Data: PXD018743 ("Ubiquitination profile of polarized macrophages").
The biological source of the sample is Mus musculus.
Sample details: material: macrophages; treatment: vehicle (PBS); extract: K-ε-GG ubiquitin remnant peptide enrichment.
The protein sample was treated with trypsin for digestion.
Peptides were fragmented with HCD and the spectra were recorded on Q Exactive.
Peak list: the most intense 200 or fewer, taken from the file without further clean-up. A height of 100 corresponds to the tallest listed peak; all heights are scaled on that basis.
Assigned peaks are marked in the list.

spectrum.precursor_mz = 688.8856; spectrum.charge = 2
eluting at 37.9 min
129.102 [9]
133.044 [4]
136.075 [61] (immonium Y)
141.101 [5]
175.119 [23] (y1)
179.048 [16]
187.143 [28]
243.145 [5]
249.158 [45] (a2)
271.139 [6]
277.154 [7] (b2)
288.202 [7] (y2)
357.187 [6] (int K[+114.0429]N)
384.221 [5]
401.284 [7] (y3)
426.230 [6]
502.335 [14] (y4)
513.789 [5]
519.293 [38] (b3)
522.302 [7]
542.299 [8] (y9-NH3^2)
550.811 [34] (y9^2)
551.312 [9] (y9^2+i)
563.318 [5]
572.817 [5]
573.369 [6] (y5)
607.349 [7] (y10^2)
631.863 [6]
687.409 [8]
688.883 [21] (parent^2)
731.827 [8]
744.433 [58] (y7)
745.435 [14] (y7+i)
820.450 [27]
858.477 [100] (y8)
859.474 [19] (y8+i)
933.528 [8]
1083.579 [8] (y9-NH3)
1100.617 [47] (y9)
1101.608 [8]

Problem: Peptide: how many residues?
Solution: Length: 11 residues.

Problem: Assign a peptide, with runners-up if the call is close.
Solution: YLK[+114.0429]NGNATLLR
Estimated confidence: 0.99
Other candidates: nothing close

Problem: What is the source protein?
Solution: H-2 class I histocompatibility antigen, D-B alpha chain (H2-D1, P01899), residues 195 to 205 (not unique: other genes encoding it, 11).

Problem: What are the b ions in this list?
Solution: b2 and b3.

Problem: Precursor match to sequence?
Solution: The mass error is -0.4 ppm, as the calculated m/z is 688.8859.

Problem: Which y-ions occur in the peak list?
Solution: y1, y2, y3, y4, y5, y7, y8, y9 and y10.